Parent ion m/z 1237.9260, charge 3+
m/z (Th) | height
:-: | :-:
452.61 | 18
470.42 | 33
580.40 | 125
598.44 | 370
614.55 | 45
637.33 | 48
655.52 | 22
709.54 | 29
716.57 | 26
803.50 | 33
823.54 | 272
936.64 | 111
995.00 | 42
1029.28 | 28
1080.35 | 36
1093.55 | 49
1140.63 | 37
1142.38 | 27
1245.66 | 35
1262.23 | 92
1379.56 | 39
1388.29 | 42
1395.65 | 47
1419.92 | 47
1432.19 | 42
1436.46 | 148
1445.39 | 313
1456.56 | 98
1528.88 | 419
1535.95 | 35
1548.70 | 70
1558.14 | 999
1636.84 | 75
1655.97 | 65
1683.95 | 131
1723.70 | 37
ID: TGDAGPVGP(ox)PGPP(ox)GP(ox)PGPP(ox)GPPSAGFDFSFLPQPPQEK
Match probability: 10%
Close rivals: TGDAGPVGP(ox)PGP(ox)PGPP(ox)GPP(ox)GPPSAGFDFSFLPQPPQEK [10%]; TGDAGPVGPP(ox)GP(ox)PGP(ox)PGPP(ox)GPPSAGFDFSFLPQPPQEK [10%]; TGDAGPVGPPGP(ox)P(ox)GP(ox)PGPP(ox)GPPSAGFDFSFLPQPPQEK [5%]; anything else [65%]
Neutral mass: 3710.756 Da
Peak labels (top candidate): 1558.14 -> y31++ or b33++, 1528.88 -> y30++, 598.44 -> y5, 1445.39 -> b31++, 823.54 -> y7, 1436.46 -> b31-H2O++, 1683.95 -> y34++, 580.40 -> b7-H2O or y5-H2O, 936.64 -> y8, 1456.56 -> b17, 1262.23 -> y24++, 1636.84 -> y14, 1655.97 -> y33++, 637.33 -> b8-H2O, 1395.65 -> y27++, 1723.70 -> b20, 1140.63 -> b26++, 1080.35 -> y20++, 1535.95 -> b18-H2O, 709.54 -> y6-NH3, 655.52 -> b8

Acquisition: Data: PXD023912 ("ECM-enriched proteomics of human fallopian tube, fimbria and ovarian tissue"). The biological material was derived from Homo sapiens. Sample conditions: material: ovary; clinical group: healthy; extract: ECM-enriched fraction. Proteins were subjected to digestion with trypsin. Spectrometer: Q Exactive. The fragment scans are low resolution (about ±0.5 m/z).